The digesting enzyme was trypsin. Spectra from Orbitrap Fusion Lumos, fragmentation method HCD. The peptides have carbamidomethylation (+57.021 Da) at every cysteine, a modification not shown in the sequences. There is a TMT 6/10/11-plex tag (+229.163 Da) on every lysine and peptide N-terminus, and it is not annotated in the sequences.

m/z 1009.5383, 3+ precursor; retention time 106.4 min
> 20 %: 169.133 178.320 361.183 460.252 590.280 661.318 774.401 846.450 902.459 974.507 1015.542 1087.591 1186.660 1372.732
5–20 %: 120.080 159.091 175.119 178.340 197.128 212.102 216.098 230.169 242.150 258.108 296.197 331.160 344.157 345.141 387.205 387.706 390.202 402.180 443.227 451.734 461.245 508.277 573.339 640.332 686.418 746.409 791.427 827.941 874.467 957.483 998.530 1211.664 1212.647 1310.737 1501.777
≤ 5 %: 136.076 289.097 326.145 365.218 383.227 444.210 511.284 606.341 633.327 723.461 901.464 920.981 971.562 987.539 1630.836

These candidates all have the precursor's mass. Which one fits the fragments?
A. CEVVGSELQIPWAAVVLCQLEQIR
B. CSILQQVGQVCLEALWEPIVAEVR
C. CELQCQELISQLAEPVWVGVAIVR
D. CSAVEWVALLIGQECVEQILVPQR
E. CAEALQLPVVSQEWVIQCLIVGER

CAEALQLPVVSQEWVIQCLIVGER, option E. Matched b and y ions: 3 for A, 6 for B, 2 for C, 2 for D and 19 for E.

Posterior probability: 99%
Marked peaks: 159.09 imm(W); 169.13 internal PV-CO; 175.12 y_1; 197.13 internal PV; 216.10 internal SQ; 230.17 cleaved tag; 242.15 internal LQ; 258.11 internal QE; 289.10 internal QC; 296.20 internal PVV; 344.16 y_3-NH3; 345.14 internal SQE; 361.18 y_3; 383.23 internal PVVS; 387.21 internal CLI; 390.20 b_1; 402.18 internal IQC; 443.23 b_2-H2O; 444.21 internal VSQE; 460.25 y_4; 511.28 internal PVVSQ; 573.34 y_5; 590.28 b_3; 633.33 a_4; 640.33 internal PVVSQE; 661.32 b_4; 686.42 y_6; 746.41 a_5; 774.40 b_5; 846.45 y_7; 874.47 a_6; 902.46 b_6; 957.48 y_8-NH3; 974.51 y_8; 1015.54 b_7; 1087.59 y_9; 1186.66 y_10; 1211.66 b_9; 1310.74 b_10; 1372.73 y_11; 1501.78 y_12